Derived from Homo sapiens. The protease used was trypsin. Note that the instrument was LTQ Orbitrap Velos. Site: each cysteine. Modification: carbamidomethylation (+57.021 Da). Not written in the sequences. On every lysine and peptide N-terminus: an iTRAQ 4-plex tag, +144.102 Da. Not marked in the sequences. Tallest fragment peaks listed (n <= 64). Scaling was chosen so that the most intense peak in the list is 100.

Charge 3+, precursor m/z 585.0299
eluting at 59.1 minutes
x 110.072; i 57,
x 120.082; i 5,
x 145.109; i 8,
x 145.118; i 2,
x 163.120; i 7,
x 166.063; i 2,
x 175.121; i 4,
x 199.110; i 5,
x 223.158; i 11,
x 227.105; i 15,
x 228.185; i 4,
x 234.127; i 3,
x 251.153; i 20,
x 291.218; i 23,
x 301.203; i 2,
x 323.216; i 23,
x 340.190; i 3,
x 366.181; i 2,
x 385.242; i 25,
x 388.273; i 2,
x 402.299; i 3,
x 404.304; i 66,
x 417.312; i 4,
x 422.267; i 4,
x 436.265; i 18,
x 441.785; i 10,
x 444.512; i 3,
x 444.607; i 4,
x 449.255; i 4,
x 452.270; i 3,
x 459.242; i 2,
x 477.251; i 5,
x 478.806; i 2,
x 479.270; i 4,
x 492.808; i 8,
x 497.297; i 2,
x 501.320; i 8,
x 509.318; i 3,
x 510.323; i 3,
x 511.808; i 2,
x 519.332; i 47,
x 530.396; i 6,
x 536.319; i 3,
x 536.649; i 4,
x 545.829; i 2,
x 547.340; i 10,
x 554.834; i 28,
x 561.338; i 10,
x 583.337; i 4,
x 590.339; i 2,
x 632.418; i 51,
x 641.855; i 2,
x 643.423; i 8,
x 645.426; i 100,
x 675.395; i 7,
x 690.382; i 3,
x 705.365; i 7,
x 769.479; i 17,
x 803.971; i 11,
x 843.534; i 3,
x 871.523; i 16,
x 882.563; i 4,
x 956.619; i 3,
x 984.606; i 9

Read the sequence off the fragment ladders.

From precursor m/z 585.0299 and charge 3+, the neutral mass comes to 1752.068 Da.

y series, read from the C-terminus, starting from water plus a proton (19.018):
y1 291.218: +272.200 = K(+144.10)
y2 404.304: +113.086 = L/I
y3 519.332: +115.028 = D
y4 632.418: +113.086 = L/I
y5 769.479: +137.061 = H
y6 882.563: +113.084 = L/I
From the last y ion to the intact peptide (MH+): 870.51 = a gap that this step does not resolve

Series: b; read from: N-terminus; start: a proton (1.007):
b1 417.312: +416.305 = K(+144.10) with the terminal +144.10
b2 530.396: +113.084 = L/I
b3 645.426: +115.030 = D
b5 871.523: +226.097 = a gap that may be E + P (this step gives no order)
b6 984.606: +113.083 = L/I

Result: KLD(226.097 Da)LHLDLK, incomplete where a mass is shown. L stands for leucine or isoleucine, which have the same mass.

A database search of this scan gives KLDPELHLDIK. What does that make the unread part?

Gap 226.097 -> PE (226.095)
Peptide mass: 1752.051 Da (calculated).

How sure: 90%
Interpreted peaks:
  110.07 immonium H
  145.11 intact tag
  199.11 internal PE-CO
  223.16 internal LH-CO
  227.11 internal PE
  251.15 internal LH
  291.22 y1
  323.22 b3²⁺
  340.19 internal PEL
  366.18 internal HLD
  385.24 y5²⁺
  404.30 y2
  417.31 b1
  436.27 b5²⁺
  441.79 y6²⁺
  477.25 internal PELH
  479.27 internal LHLD
  492.81 b6²⁺
  497.30 y7-H2O²⁺
  501.32 y3-H2O
  519.33 y3
  530.40 b2
  545.83 y8-H2O²⁺
  554.83 y8²⁺
  561.34 b7²⁺
  590.34 internal PELHL
  632.42 y4
  645.43 b3
  675.40 b9²⁺
  705.37 internal PELHLD
  769.48 y5
  843.53 a5
  871.52 b5
  882.56 y6
  956.62 a6
  984.61 b6